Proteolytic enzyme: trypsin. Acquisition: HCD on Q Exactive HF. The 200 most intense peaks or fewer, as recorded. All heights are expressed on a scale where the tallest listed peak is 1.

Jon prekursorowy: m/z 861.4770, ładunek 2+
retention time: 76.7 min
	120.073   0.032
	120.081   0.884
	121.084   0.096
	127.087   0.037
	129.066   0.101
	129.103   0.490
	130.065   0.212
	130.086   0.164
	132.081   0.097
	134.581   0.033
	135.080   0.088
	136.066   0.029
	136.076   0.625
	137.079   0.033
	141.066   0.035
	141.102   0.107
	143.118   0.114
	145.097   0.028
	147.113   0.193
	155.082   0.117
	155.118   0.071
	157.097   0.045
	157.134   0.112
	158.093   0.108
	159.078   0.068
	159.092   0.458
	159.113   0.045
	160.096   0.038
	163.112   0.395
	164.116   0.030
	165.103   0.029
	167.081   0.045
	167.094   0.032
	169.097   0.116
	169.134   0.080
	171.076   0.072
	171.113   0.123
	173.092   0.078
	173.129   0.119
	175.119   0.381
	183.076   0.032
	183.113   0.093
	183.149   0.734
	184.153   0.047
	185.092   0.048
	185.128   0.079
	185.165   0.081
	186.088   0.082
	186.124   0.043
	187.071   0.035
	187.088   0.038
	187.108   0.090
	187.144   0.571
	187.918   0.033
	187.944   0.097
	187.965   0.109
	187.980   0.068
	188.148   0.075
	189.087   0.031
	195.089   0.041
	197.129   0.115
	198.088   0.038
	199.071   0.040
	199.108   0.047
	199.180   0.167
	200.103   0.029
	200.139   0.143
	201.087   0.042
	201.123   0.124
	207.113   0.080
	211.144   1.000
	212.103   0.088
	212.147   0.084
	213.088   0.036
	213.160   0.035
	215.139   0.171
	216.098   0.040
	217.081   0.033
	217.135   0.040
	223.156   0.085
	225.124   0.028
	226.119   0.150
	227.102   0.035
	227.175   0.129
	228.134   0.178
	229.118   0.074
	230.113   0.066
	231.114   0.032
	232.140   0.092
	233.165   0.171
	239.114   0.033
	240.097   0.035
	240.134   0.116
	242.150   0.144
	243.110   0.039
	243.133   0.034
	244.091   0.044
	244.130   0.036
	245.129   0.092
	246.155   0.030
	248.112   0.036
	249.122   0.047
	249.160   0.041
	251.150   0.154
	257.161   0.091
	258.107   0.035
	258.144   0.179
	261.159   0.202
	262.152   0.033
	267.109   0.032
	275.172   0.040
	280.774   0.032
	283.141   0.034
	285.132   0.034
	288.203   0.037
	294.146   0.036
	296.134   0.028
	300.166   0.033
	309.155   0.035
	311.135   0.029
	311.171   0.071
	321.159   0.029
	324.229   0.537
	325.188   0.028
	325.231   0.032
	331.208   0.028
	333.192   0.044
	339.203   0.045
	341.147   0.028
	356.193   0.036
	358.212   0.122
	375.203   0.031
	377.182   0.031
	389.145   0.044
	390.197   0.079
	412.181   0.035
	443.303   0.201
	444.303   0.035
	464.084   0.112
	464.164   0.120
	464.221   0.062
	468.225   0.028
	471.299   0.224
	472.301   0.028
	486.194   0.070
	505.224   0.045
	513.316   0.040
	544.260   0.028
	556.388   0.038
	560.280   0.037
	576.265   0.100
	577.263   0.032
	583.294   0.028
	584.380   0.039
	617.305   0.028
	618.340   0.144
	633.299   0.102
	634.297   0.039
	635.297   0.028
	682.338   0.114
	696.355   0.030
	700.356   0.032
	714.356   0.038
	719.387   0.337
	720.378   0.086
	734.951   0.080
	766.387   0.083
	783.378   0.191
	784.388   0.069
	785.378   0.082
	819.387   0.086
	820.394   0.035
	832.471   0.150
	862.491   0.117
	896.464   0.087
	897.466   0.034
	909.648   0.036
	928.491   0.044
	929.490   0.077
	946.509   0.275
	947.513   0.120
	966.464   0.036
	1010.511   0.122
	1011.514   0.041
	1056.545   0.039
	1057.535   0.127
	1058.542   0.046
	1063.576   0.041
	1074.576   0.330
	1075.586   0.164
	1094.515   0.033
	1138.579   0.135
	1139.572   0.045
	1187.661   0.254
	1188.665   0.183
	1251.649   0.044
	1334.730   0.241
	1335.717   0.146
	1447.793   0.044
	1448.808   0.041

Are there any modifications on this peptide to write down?
Yes, it has oxidation on M12.

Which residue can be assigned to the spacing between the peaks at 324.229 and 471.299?
gap=147.070; residue=phenylalanine (F); residue mass=147.068

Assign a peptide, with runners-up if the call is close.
{"PLLFLQNITGFM(+15.99)VGR": "99%"}

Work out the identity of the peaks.
120.081 is F immonium | 121.084 is F immonium isotope | 158.093 is y1-NH3 | 175.119 is y1 | 183.149 is a2 | 184.153 is a2 isotope | 211.144 is b2 | 212.147 is b2 isotope | 232.140 is y2 | 324.229 is b3 | 325.231 is b3 isotope | 331.208 is y3 | 356.193 is int(LQN) | 443.303 is a4 | 444.303 is a4 isotope | 471.299 is b4 | 472.301 is b4 isotope | 556.388 is a5 | 584.380 is b5 | 618.340 is y6-CH4SO | 682.338 is y6 | 719.387 is y7-CH4SO | 783.378 is y7 | 784.388 is y7 isotope | 832.471 is y8-CH4SO | 896.464 is y8 | 897.466 is y8 isotope | 946.509 is y9-CH4SO | 947.513 is y9-CH4SO isotope | 1010.511 is y9 | 1011.514 is y9 isotope | 1074.576 is y10-CH4SO | 1075.586 is y10-CH4SO isotope | 1138.579 is y10 | 1187.661 is y11-CH4SO | 1188.665 is y11-CH4SO isotope | 1251.649 is y11 | 1334.730 is y12-CH4SO

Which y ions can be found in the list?
y1, y2, y3, y6, y7, y8, y9, y10 and y11.

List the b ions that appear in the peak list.
b2, b3, b4 and b5.